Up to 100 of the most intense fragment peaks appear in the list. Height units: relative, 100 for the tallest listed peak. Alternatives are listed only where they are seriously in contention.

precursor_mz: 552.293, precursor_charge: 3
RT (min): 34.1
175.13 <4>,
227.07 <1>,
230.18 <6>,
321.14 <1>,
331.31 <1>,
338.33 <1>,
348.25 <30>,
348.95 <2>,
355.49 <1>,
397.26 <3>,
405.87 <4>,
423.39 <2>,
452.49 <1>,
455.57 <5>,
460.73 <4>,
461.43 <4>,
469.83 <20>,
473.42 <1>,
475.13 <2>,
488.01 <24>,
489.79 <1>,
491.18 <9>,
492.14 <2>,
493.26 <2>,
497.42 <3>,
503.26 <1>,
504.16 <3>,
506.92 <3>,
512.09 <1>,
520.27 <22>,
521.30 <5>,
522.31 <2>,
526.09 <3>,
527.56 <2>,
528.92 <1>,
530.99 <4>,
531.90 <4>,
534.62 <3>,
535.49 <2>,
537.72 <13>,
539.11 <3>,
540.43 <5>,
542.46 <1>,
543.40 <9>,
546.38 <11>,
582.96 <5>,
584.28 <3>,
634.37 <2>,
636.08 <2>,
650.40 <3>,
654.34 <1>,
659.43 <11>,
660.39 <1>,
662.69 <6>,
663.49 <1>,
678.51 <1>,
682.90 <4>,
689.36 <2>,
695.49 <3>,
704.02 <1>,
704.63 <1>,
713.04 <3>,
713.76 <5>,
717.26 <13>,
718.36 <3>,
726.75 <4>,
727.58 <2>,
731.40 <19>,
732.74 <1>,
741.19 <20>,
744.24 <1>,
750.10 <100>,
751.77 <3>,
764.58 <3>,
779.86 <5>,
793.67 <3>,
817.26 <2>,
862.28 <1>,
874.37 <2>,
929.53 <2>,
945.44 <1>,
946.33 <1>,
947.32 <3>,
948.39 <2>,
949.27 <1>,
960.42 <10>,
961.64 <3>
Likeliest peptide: (+229.16)-TC(+57.02)PEQDK(+229.16)YR, probability 99%
Mods: a TMT 6/10/11-plex tag on the N-terminus, carbamidomethylation on C2 and a TMT 6/10/11-plex tag on K7; Calculated monoisotopic mass: 1653.8550 Da; Explained intensity: 29%; Bond coverage: 6 of 8; Observed mass: 1653.857 Da
Fragment assignments: 175.13 is y1 | 695.49 is y3 | 348.25 is y3^2 | 405.87 is y4^2 | 469.83 is y5^2 | 582.96 is y7^2 | 491.18 is b2 | 717.26 is b4 | 960.42 is b6 | 659.43 is b7^2 | 741.19 is b8^2 | 546.38 is parent-H2O^3 | 492.14 is b2 iso1 | 718.36 is b4 iso1

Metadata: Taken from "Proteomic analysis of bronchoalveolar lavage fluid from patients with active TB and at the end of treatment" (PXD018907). Organism of origin: Homo sapiens. Exploratory study of the host proteome in bronchoalveolar lavage fluid supernatant from tuberculosis patients, comparing active pretreatment TB cases with clinically cured patients at the end of standard 6-month therapy (one of whom later relapsed). All ten patient samples were multiplexed in a single TMT 10-plex set and fractionated into 10 fractions before LC-MS. Sample conditions: material: bronchoalveolar lavage fluid supernatant; mixed groups: active TB pretreatment and end of treatment in one TMT set; extract: albumin and IgG depleted, C18 StageTip fractionated peptides; fraction: fraction 4. Peptides were generated by digestion with trypsin. Instrument: Orbitrap Fusion Lumos, CID. Expect fragment mass errors of up to 0.5 m/z.